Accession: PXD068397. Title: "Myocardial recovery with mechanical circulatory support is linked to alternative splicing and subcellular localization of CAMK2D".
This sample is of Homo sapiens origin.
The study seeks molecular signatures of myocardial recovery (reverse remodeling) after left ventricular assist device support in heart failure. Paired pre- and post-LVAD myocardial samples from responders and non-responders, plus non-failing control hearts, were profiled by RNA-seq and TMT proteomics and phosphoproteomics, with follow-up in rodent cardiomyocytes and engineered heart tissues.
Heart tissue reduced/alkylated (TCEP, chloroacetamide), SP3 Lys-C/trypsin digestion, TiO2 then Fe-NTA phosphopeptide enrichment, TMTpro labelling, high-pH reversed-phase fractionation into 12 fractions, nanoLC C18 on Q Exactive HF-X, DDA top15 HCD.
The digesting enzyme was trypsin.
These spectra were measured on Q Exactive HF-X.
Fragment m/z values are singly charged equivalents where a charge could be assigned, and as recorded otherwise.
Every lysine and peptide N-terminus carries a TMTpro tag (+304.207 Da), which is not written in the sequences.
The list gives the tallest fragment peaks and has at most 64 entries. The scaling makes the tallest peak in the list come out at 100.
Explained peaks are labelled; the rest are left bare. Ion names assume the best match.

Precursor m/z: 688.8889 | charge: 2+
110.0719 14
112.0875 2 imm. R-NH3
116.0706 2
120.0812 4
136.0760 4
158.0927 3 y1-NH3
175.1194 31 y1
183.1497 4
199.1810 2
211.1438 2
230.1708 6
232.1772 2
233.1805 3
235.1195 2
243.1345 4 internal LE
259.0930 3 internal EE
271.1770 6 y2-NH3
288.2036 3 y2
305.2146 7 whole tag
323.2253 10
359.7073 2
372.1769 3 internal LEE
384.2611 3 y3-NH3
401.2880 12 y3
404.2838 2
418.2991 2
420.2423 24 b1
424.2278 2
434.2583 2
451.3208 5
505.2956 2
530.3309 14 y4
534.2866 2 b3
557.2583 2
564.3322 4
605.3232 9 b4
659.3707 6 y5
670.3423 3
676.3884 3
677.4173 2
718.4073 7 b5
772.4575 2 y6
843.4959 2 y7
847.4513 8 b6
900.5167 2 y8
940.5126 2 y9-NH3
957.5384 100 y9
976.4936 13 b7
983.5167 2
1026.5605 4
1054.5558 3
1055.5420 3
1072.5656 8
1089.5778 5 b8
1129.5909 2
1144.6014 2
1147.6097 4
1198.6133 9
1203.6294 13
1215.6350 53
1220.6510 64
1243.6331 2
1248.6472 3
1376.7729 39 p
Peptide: N(+0.98)GGALEELIR (confidence 99%)
Mods: deamidation on N1
Formula: C53[13C]7H102N14[15N]2O20
Error: +0.0 ppm
Share of listed intensity explained: 55%
Bond coverage: 9 of 9
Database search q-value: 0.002
From protein: Dehydrogenase/reductase SDR family member 7B (DHRS7B, Q6IAN0)